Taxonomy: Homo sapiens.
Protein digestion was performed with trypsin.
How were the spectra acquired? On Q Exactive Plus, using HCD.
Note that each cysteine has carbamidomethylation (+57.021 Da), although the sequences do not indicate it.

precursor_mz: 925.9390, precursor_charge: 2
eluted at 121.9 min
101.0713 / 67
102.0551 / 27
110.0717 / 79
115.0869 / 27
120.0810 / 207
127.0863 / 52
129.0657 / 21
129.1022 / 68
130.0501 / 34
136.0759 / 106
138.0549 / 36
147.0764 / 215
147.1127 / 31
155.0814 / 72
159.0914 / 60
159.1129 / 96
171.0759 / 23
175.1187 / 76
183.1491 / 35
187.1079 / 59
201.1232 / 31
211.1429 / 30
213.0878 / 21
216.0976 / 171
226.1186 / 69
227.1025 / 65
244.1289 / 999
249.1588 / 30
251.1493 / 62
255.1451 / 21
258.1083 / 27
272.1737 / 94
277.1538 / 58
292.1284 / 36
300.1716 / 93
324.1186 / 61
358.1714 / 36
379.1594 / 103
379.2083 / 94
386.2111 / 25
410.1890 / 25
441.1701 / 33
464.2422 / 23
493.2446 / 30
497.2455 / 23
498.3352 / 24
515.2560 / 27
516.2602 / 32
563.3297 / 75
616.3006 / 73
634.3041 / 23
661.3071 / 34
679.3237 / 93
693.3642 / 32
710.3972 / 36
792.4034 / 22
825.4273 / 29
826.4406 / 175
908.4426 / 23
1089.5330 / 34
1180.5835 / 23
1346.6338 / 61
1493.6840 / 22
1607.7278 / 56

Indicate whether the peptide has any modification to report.
No.

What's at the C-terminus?
It is glutamine (Q).

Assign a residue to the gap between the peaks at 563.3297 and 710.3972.
That is a gap of 147.0675, so it matches phenylalanine (F) (residue mass 147.0684).

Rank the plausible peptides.
LHQLAFDTYQEFNPQ
ID confidence: confident

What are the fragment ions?
147.0764 is y1; 244.1289 is y2; 358.1714 is y3; 251.1493 is b2; 379.2083 is b3; 563.3297 is b5; 710.3972 is b6; 825.4273 is b7; 1089.5330 is b9; 1346.6338 is b11; 129.0657 is y1-H2O; 130.0501 is y1-NH3; 226.1186 is y2-H2O; 227.1025 is y2-NH3; 693.3642 is b6-NH3; 258.1083 is QE internal; 292.1284 is YQ internal; 101.0713 is immonium Q; 102.0551 is immonium E; 110.0717 is immonium H; 120.0810 is immonium F; 136.0759 is immonium Y

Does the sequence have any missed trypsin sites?
Missed sites: 0.

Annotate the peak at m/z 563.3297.
m/z 563.3297 corresponds to b5, i.e. the first 5 residues (LHQLA), charge 1+.

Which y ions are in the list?
y1, y2 and y3.